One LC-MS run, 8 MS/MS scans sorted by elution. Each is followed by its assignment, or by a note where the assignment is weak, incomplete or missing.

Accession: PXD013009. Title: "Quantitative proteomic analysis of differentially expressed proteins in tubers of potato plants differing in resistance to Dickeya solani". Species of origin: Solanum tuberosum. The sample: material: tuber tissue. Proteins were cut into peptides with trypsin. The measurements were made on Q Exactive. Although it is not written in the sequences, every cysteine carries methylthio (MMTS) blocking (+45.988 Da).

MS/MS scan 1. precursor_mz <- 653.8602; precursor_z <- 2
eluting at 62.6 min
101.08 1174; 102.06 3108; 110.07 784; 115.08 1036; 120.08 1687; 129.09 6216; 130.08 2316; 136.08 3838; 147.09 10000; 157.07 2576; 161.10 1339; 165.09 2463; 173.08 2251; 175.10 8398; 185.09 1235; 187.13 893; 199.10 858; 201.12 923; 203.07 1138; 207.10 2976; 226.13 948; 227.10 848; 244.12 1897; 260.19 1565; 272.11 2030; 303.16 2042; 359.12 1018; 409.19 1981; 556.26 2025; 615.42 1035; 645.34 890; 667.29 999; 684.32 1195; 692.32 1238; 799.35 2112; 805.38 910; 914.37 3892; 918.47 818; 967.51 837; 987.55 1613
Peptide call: YRENELLTLR (confidence 0.90)
Mass error: +1.3 ppm; Residues the ladder does not order: Y1-R2, E3-E5, T8-R10
Peaks accounted for:
101.08 1174 <unknown>; 102.06 3108 <immonium E>; 110.07 784 <unknown>; 115.08 1036 <unknown>; 120.08 1687 <unknown>; 129.09 6216 <unknown>; 130.08 2316 <unknown>; 136.08 3838 <immonium Y>; 147.09 10000 <unknown>; 157.07 2576 <unknown>; 161.10 1339 <unknown>; 165.09 2463 <unknown>; 173.08 2251 <unknown>; 175.10 8398 <unknown>; 185.09 1235 <unknown>; 187.13 893 <unknown>; 199.10 858 <unknown>; 201.12 923 <unknown>; 203.07 1138 <unknown>; 207.10 2976 <unknown>; 226.13 948 <unknown>; 227.10 848 <unknown>; 244.12 1897 <unknown>; 260.19 1565 <unknown>; 272.11 2030 <unknown>; 303.16 2042 <unknown>; 359.12 1018 <unknown>; 409.19 1981 <unknown>; 556.26 2025 <unknown>; 615.42 1035 <y5>; 645.34 890 <p-NH3++>; 667.29 999 <unknown>; 684.32 1195 <unknown>; 692.32 1238 <unknown>; 799.35 2112 <unknown>; 805.38 910 <b6>; 914.37 3892 <unknown>; 918.47 818 <b7>; 967.51 837 <unknown>; 987.55 1613 <y8>

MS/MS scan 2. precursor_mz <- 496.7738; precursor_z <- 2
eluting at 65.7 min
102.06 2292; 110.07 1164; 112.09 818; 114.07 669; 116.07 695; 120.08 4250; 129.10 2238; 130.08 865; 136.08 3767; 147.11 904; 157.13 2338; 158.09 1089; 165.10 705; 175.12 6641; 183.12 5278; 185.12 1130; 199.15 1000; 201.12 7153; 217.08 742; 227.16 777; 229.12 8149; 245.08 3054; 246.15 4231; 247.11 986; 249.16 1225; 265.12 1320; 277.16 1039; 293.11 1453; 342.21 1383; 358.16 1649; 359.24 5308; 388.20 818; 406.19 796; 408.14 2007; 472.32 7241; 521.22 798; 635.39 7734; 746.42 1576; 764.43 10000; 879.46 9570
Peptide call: LDEYLLAR (confidence 0.99)
Mass error: -0.8 ppm; Residues the ladder does not order: none
Peaks accounted for:
102.06 2292 <immonium E>; 110.07 1164 <unknown>; 112.09 818 <unknown>; 114.07 669 <unknown>; 116.07 695 <unknown>; 120.08 4250 <unknown>; 129.10 2238 <unknown>; 130.08 865 <unknown>; 136.08 3767 <immonium Y>; 147.11 904 <unknown>; 157.13 2338 <unknown>; 158.09 1089 <y1-NH3>; 165.10 705 <unknown>; 175.12 6641 <y1>; 183.12 5278 <unknown>; 185.12 1130 <unknown>; 199.15 1000 <unknown>; 201.12 7153 <a2>; 217.08 742 <int(DE-CO)>; 227.16 777 <unknown>; 229.12 8149 <b2>; 245.08 3054 <int(DE)>; 246.15 4231 <y2>; 247.11 986 <unknown>; 249.16 1225 <unknown>; 265.12 1320 <int(EY-CO)>; 277.16 1039 <int(YL)>; 293.11 1453 <int(EY)>; 342.21 1383 <y3-NH3>; 358.16 1649 <b3>; 359.24 5308 <y3>; 388.20 818 <unknown>; 406.19 796 <int(EYL)>; 408.14 2007 <int(DEY)>; 472.32 7241 <y4>; 521.22 798 <b4>; 635.39 7734 <y5>; 746.42 1576 <y6-H2O>; 764.43 10000 <y6>; 879.46 9570 <y7>

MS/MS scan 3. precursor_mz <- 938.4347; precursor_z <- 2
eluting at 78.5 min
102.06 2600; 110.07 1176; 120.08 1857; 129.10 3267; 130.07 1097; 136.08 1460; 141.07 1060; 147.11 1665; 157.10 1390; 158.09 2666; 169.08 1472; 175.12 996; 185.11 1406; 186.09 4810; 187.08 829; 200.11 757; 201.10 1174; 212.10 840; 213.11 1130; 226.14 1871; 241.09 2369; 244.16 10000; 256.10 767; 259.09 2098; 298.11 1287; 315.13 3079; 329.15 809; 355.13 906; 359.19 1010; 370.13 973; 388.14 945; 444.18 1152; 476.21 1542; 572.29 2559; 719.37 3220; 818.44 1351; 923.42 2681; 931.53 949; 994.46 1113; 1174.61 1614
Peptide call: NAEEEEGGELVFGGVDPK (confidence 0.90)
Mass error: +0.8 ppm; Residues the ladder does not order: N1-A2, G7-E9, F12-V15, D16-K18
Peaks accounted for:
102.06 2600 <immonium E>; 110.07 1176 <unknown>; 120.08 1857 <immonium F>; 129.10 3267 <unknown>; 130.07 1097 <unknown>; 136.08 1460 <unknown>; 141.07 1060 <unknown>; 147.11 1665 <unknown>; 157.10 1390 <unknown>; 158.09 2666 <a2>; 169.08 1472 <unknown>; 175.12 996 <unknown>; 185.11 1406 <unknown>; 186.09 4810 <b2>; 187.08 829 <unknown>; 200.11 757 <unknown>; 201.10 1174 <unknown>; 212.10 840 <unknown>; 213.11 1130 <unknown>; 226.14 1871 <unknown>; 241.09 2369 <unknown>; 244.16 10000 <unknown>; 256.10 767 <unknown>; 259.09 2098 <unknown>; 298.11 1287 <b3-NH3>; 315.13 3079 <b3>; 329.15 809 <unknown>; 355.13 906 <unknown>; 359.19 1010 <y3>; 370.13 973 <unknown>; 388.14 945 <int(EEE)>; 444.18 1152 <b4>; 476.21 1542 <unknown>; 572.29 2559 <unknown>; 719.37 3220 <y7>; 818.44 1351 <y8>; 923.42 2681 <unknown>; 931.53 949 <y9>; 994.46 1113 <unknown>; 1174.61 1614 <y12>

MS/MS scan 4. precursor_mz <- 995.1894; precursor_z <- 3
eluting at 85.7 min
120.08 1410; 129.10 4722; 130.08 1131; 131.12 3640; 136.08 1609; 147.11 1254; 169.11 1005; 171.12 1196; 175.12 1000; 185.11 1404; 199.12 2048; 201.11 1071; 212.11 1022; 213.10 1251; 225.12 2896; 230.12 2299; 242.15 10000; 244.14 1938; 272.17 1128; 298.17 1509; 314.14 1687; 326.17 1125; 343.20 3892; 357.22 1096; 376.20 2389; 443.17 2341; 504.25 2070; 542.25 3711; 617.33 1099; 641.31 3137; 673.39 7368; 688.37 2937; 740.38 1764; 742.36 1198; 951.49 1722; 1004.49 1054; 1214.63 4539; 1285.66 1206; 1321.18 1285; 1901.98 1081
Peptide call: IQTPTDEVVVPYDKLAPLSEDPAETKK (confidence 0.90)
Mass error: +0.9 ppm; Residues the ladder does not order: I1-Q2, P4-V10, P11-L15, P17-L18, S19-D21, P22-K27
Peaks accounted for:
120.08 1410 <unknown>; 129.10 4722 <y1-H2O>; 130.08 1131 <unknown>; 131.12 3640 <unknown>; 136.08 1609 <immonium Y>; 147.11 1254 <unknown>; 169.11 1005 <unknown>; 171.12 1196 <unknown>; 175.12 1000 <unknown>; 185.11 1404 <unknown>; 199.12 2048 <unknown>; 201.11 1071 <unknown>; 212.11 1022 <unknown>; 213.10 1251 <unknown>; 225.12 2896 <b2-NH3>; 230.12 2299 <unknown>; 242.15 10000 <b2>; 244.14 1938 <unknown>; 272.17 1128 <unknown>; 298.17 1509 <unknown>; 314.14 1687 <unknown>; 326.17 1125 <b3-NH3>; 343.20 3892 <b3>; 357.22 1096 <int(DKL)>; 376.20 2389 <unknown>; 443.17 2341 <int(PTDE)>; 504.25 2070 <int(PYDK)>; 542.25 3711 <int(PTDEV)>; 617.33 1099 <int(PYDKL)>; 641.31 3137 <int(PTDEVV)>; 673.39 7368 <y6>; 688.37 2937 <int(PYDKLA)>; 740.38 1764 <unknown>; 742.36 1198 <unknown>; 951.49 1722 <y17++>; 1004.49 1054 <y9>; 1214.63 4539 <y11>; 1285.66 1206 <y12>; 1321.18 1285 <y24++>; 1901.98 1081 <y17>

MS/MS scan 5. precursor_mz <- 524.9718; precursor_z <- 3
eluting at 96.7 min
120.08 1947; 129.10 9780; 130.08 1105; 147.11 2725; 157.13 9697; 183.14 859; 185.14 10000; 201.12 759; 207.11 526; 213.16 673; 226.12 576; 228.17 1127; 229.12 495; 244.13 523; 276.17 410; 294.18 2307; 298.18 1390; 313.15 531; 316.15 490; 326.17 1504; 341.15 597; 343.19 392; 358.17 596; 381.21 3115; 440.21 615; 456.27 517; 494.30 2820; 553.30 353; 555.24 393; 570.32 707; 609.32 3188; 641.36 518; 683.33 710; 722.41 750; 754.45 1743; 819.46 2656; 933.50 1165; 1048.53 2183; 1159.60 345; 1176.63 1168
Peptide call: LALVKDNPLDISFK (confidence 0.98)
Mass error: +0.8 ppm; Residues the ladder does not order: L1-V4
Peaks accounted for:
120.08 1947 <immonium F>; 129.10 9780 <y1-H2O>; 130.08 1105 <unknown>; 147.11 2725 <y1>; 157.13 9697 <a2>; 183.14 859 <unknown>; 185.14 10000 <unknown>; 201.12 759 <int(IS)>; 207.11 526 <unknown>; 213.16 673 <unknown>; 226.12 576 <unknown>; 228.17 1127 <unknown>; 229.12 495 <unknown>; 244.13 523 <int(KD)>; 276.17 410 <y2-H2O>; 294.18 2307 <y2>; 298.18 1390 <unknown>; 313.15 531 <unknown>; 316.15 490 <int(DIS)>; 326.17 1504 <int(PLD)>; 341.15 597 <unknown>; 343.19 392 <unknown>; 358.17 596 <int(KDN)>; 381.21 3115 <y3>; 440.21 615 <int(DNPL)>; 456.27 517 <unknown>; 494.30 2820 <y4>; 553.30 353 <unknown>; 555.24 393 <unknown>; 570.32 707 <unknown>; 609.32 3188 <y5>; 641.36 518 <unknown>; 683.33 710 <unknown>; 722.41 750 <y6>; 754.45 1743 <b7>; 819.46 2656 <y7>; 933.50 1165 <y8>; 1048.53 2183 <y9>; 1159.60 345 <y10-NH3>; 1176.63 1168 <y10>

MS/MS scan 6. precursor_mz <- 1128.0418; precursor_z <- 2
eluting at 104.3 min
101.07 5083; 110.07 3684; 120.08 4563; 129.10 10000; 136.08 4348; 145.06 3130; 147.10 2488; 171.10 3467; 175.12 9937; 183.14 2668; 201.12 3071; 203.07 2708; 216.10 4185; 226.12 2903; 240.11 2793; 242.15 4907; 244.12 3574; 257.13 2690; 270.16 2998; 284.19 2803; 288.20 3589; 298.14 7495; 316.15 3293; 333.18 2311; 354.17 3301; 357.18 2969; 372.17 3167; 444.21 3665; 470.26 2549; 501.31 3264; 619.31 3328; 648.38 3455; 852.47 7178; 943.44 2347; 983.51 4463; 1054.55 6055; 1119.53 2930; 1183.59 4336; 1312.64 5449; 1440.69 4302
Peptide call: DSLQQDKQEEAMGFFNVIR (confidence 0.99)
Mass error: +0.1 ppm; Residues the ladder does not order: D1-L3, Q5-K7, G13-F14, F15-I18
Peaks accounted for:
101.07 5083 <unknown>; 110.07 3684 <unknown>; 120.08 4563 <immonium F>; 129.10 10000 <unknown>; 136.08 4348 <unknown>; 145.06 3130 <unknown>; 147.10 2488 <unknown>; 171.10 3467 <unknown>; 175.12 9937 <y1>; 183.14 2668 <unknown>; 201.12 3071 <unknown>; 203.07 2708 <unknown>; 216.10 4185 <unknown>; 226.12 2903 <unknown>; 240.11 2793 <unknown>; 242.15 4907 <int(LQ)>; 244.12 3574 <unknown>; 257.13 2690 <unknown>; 270.16 2998 <unknown>; 284.19 2803 <unknown>; 288.20 3589 <unknown>; 298.14 7495 <b3-H2O>; 316.15 3293 <b3>; 333.18 2311 <unknown>; 354.17 3301 <unknown>; 357.18 2969 <unknown>; 372.17 3167 <unknown>; 444.21 3665 <b4>; 470.26 2549 <unknown>; 501.31 3264 <unknown>; 619.31 3328 <unknown>; 648.38 3455 <y5>; 852.47 7178 <y7>; 943.44 2347 <b8>; 983.51 4463 <y8>; 1054.55 6055 <y9>; 1119.53 2930 <p-NH3++>; 1183.59 4336 <y10>; 1312.64 5449 <y11>; 1440.69 4302 <y12>

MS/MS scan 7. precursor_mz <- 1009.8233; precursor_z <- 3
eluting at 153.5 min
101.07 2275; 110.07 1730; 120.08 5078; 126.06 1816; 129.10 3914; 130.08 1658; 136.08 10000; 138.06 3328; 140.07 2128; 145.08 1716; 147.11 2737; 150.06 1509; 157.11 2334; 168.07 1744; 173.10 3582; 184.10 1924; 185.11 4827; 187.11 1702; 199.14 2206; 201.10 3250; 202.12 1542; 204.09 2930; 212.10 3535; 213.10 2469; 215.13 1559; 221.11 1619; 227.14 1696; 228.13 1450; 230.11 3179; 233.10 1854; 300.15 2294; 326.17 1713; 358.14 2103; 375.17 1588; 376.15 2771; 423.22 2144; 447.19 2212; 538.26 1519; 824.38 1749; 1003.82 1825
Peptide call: QTYAETFGEDLLKELDRELTHDFEK (confidence 0.60); none of these (confidence 0.40)
Peaks accounted for:
101.07 2275 <unknown>; 110.07 1730 <immonium H>; 120.08 5078 <immonium F>; 126.06 1816 <unknown>; 129.10 3914 <unknown>; 130.08 1658 <unknown>; 136.08 10000 <immonium Y>; 138.06 3328 <unknown>; 140.07 2128 <unknown>; 145.08 1716 <unknown>; 147.11 2737 <unknown>; 150.06 1509 <unknown>; 157.11 2334 <unknown>; 168.07 1744 <unknown>; 173.10 3582 <unknown>; 184.10 1924 <unknown>; 185.11 4827 <unknown>; 187.11 1702 <unknown>; 199.14 2206 <unknown>; 201.10 3250 <unknown>; 202.12 1542 <a2>; 204.09 2930 <unknown>; 212.10 3535 <b2-H2O>; 213.10 2469 <unknown>; 215.13 1559 <unknown>; 221.11 1619 <unknown>; 227.14 1696 <unknown>; 228.13 1450 <unknown>; 230.11 3179 <b2>; 233.10 1854 <unknown>; 300.15 2294 <unknown>; 326.17 1713 <unknown>; 358.14 2103 <unknown>; 375.17 1588 <b3-H2O>; 376.15 2771 <b3-NH3>; 423.22 2144 <y3>; 447.19 2212 <b4-NH3>; 538.26 1519 <unknown>; 824.38 1749 <unknown>; 1003.82 1825 <p-H2O+++>

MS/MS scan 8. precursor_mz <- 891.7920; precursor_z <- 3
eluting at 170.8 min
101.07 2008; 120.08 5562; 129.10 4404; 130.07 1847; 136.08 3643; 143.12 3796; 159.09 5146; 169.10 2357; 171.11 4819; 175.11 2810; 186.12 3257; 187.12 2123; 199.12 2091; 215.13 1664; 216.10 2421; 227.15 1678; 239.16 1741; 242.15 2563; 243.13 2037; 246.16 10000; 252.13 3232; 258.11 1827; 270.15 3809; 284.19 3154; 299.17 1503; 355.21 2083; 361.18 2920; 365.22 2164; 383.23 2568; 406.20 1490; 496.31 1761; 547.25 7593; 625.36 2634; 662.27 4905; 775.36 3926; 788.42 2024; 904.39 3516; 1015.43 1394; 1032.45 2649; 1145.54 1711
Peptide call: GIIPATILEYLESQLQELDGEDAR (confidence 0.90)
Mass error: -0.1 ppm; Residues the ladder does not order: G1-I2, I3-Q14, G20-E21, A23-R24
Peaks accounted for:
101.07 2008 <immonium Q>; 120.08 5562 <unknown>; 129.10 4404 <unknown>; 130.07 1847 <unknown>; 136.08 3643 <immonium Y>; 143.12 3796 <a2>; 159.09 5146 <unknown>; 169.10 2357 <unknown>; 171.11 4819 <b2>; 175.11 2810 <unknown>; 186.12 3257 <unknown>; 187.12 2123 <unknown>; 199.12 2091 <unknown>; 215.13 1664 <unknown>; 216.10 2421 <unknown>; 227.15 1678 <unknown>; 239.16 1741 <unknown>; 242.15 2563 <unknown>; 243.13 2037 <unknown>; 246.16 10000 <y2>; 252.13 3232 <unknown>; 258.11 1827 <unknown>; 270.15 3809 <unknown>; 284.19 3154 <unknown>; 299.17 1503 <unknown>; 355.21 2083 <unknown>; 361.18 2920 <y3>; 365.22 2164 <unknown>; 383.23 2568 <int(IPAT)>; 406.20 1490 <int(LEY)>; 496.31 1761 <int(PATIL)>; 547.25 7593 <y5>; 625.36 2634 <int(PATILE)>; 662.27 4905 <y6>; 775.36 3926 <y7>; 788.42 2024 <unknown>; 904.39 3516 <y8>; 1015.43 1394 <y9-NH3>; 1032.45 2649 <y9>; 1145.54 1711 <y10>